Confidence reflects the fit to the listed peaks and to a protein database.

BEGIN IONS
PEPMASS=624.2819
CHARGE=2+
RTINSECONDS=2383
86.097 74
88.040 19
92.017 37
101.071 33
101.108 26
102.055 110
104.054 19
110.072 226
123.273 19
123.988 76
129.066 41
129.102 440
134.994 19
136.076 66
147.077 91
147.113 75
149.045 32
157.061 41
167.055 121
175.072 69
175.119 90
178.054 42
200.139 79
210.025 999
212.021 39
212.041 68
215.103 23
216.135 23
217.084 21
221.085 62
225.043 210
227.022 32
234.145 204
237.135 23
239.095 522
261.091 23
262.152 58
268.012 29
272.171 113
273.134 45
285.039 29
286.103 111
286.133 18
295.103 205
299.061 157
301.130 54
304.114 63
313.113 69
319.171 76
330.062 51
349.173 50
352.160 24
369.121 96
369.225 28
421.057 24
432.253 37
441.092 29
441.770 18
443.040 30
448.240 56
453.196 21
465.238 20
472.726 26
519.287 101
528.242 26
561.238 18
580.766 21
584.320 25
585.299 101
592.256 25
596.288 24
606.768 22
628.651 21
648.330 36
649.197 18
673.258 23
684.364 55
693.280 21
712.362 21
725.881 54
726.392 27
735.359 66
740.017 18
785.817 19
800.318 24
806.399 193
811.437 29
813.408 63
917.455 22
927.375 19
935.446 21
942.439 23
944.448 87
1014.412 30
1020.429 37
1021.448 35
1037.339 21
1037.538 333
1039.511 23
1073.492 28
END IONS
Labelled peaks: y1 147.113; y2 234.145; y3 349.173; y4 448.240; y5 585.299; y6 684.364; y7 813.408; y8 944.448; y8++ 472.726; y9 1073.492; y10++ 580.766; b2 175.072; b3 304.114; b7 800.318; b9 1014.412; y1-H2O 129.102; y2-H2O 216.135; y9-H2O++ 528.242; b2-H2O 157.061; b3-H2O 286.103; a2 147.077; int. HVD 352.160; Imm-D 88.040; Imm-K 101.108; Imm-E 102.055; Imm-M 104.054; Imm-H 110.072
Putative peptide: SSEMEVHVDSK [99%]
Mods: none
Chemical formula: C50H82N14O21S
Calculated mass: 1246.5500 Da
Precursor mass error: -0.6 ppm
Bond coverage: 10 of 10
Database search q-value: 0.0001
From protein: Phosphatase and actin regulator 4 (Phactr4, Q501J7)
Protein positions: 676-686
Species: Mus musculus
Residues whose order the peaks leave open: none

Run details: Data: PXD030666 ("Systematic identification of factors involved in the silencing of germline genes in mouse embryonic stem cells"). Source organism: Mus musculus. Sample details: material: embryonic stem cells; genotype: Usp7 knockout; treatment: anti-USP7 immunoprecipitation; extract: USP7 immunoprecipitate. Peptides were generated by digestion with trypsin. Instrument used: Q Exactive Plus.